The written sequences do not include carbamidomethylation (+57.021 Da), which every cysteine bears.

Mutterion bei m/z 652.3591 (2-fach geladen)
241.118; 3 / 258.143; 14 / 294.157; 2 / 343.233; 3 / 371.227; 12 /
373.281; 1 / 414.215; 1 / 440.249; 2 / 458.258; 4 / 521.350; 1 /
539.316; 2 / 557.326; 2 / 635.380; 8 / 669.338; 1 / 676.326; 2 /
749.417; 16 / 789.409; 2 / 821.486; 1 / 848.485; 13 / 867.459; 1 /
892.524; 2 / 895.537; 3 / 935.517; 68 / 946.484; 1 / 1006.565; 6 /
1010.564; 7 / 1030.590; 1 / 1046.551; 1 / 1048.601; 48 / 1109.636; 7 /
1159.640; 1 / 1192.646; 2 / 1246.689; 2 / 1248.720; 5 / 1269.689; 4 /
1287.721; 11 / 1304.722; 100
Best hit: GHVDFIYLALR
Estimated probability: 90%
PTMs: none | Molecular formula: C62H94N16O15 | Precursor error: -3.7 ppm | Share of listed intensity explained: 8% | Bonds covered: 5 of 10 | From protein: Evolutionarily conserved signaling intermediate in Toll pathway, mitochondrial (Ecsit, Q9QZH6) | Position in protein: 105-115 | Taxon: Mus musculus | Measured neutral mass: 1302.704 Da
Peak identities: 635.380 [y5], 1109.636 [y9], 1010.564 [y8], 895.537 [y7], 1246.689 [y10], 294.157 [b3], 669.338 [b6]

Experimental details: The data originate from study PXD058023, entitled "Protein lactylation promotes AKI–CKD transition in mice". Organism: Mus musculus. Sample details: material: kidney. Peptides were generated by digestion with trypsin. Spectra from timsTOF Pro. Charge deconvolution was applied to those fragments whose charge was readable.